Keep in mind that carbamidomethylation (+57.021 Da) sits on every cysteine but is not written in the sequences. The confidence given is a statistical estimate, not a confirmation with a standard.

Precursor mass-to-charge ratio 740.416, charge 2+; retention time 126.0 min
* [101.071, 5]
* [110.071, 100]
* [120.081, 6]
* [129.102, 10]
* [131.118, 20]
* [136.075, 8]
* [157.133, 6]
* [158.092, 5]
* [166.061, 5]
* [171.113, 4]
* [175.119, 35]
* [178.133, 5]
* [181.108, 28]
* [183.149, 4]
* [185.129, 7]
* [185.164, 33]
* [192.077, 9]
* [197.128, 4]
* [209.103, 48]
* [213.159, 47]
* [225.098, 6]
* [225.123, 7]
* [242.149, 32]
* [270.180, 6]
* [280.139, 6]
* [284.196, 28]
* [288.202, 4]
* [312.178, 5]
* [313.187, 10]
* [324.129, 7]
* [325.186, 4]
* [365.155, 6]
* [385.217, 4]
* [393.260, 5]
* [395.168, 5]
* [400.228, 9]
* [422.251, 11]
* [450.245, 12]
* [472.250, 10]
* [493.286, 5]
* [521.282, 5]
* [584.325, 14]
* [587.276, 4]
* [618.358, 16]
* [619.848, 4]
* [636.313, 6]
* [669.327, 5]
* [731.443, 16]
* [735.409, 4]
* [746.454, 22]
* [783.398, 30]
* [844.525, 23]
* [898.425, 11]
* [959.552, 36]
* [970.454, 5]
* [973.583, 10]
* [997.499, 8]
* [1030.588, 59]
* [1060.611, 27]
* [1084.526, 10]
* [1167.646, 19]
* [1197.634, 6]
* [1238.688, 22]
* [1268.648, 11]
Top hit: LQAHADLLTQTLR
Estimated confidence: high
Formula: C64H110N20O20
Calculated monoisotopic mass: 1478.8205 Da
Matched intensity: 57%
Bond coverage: 9 of 12
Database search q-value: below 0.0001
Protein: Glutamate--cysteine ligase (gshA, Q7WES2)
Observed mass: 1478.817 Da
Order not fixed by the main ion series: L1-Q2, T9-T11
Annotated peaks:
* [101.071, 5] (immonium Q)
* [110.071, 100] (immonium H)
* [120.081, 6] (none)
* [129.102, 10] (none)
* [131.118, 20] (none)
* [136.075, 8] (none)
* [157.133, 6] (none)
* [158.092, 5] (y1-NH3)
* [166.061, 5] (none)
* [171.113, 4] (none)
* [175.119, 35] (y1)
* [178.133, 5] (none)
* [181.108, 28] (internal AH-CO)
* [183.149, 4] (none)
* [185.129, 7] (none)
* [185.164, 33] (none)
* [192.077, 9] (none)
* [197.128, 4] (none)
* [209.103, 48] (internal AH)
* [213.159, 47] (none)
* [225.098, 6] (none)
* [225.123, 7] (b2-NH3)
* [242.149, 32] (b2)
* [270.180, 6] (none)
* [280.139, 6] (internal AHA)
* [284.196, 28] (none)
* [288.202, 4] (y2)
* [312.178, 5] (none)
* [313.187, 10] (b3)
* [324.129, 7] (internal HAD)
* [325.186, 4] (none)
* [365.155, 6] (none)
* [385.217, 4] (none)
* [393.260, 5] (none)
* [395.168, 5] (internal AHAD)
* [400.228, 9] (none)
* [422.251, 11] (a4)
* [450.245, 12] (b4)
* [472.250, 10] (none)
* [493.286, 5] (a5)
* [521.282, 5] (b5)
* [584.325, 14] (y10 2+)
* [587.276, 4] (none)
* [618.358, 16] (y5)
* [619.848, 4] (y11 2+)
* [636.313, 6] (b6)
* [669.327, 5] (none)
* [731.443, 16] (y6)
* [735.409, 4] (none)
* [746.454, 22] (none)
* [783.398, 30] (none)
* [844.525, 23] (y7)
* [898.425, 11] (none)
* [959.552, 36] (y8)
* [970.454, 5] (none)
* [973.583, 10] (none)
* [997.499, 8] (none)
* [1030.588, 59] (y9)
* [1060.611, 27] (none)
* [1084.526, 10] (none)
* [1167.646, 19] (y10)
* [1197.634, 6] (none)
* [1238.688, 22] (y11)
* [1268.648, 11] (none)
Apparently also in the isolation window: VLALSVDPVDSHTK (2+, m/z 740.90): b2 213.159, b3 284.196, y3 385.217, y4 472.250, y5 587.276, y7 783.398, y8 898.425, y9 997.499, y10 1084.526, y12 1268.648

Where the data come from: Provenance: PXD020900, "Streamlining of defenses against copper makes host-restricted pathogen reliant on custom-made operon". Origin (species): Bordetella bronchiseptica. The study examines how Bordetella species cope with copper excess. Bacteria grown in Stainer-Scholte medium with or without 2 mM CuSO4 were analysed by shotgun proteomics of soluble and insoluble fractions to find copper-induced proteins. Recorded for this sample: material: cells; medium: Stainer-Scholte medium. The sample was digested using trypsin. The peptides were measured on Q Exactive.